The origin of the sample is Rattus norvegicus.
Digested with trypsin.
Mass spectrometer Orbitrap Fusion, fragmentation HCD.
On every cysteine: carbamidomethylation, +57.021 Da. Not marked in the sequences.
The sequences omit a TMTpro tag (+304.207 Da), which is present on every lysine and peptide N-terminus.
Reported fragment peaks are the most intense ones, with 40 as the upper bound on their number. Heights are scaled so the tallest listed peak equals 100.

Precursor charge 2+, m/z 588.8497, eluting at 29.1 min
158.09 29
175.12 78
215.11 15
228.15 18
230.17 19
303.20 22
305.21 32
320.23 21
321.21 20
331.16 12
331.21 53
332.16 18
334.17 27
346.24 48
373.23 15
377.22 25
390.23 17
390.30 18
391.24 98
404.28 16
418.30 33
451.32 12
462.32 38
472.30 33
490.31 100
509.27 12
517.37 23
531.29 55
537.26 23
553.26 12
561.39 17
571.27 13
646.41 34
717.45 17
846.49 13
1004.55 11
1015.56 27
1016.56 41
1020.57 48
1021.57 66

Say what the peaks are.
175.12: y1, 531.29: y5, 331.21: y3, 646.41: b3, 418.30: b1, 305.21: tag ion, 158.09: y1-NH3, 517.37: b2, 390.30: a1, 717.45: b4, 215.11: y2-NH3, 846.49: b5

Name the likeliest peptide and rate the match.
LVEAEVGR
Confidence: 98%

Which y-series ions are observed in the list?
y1, y3 and y5.

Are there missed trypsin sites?
No, none.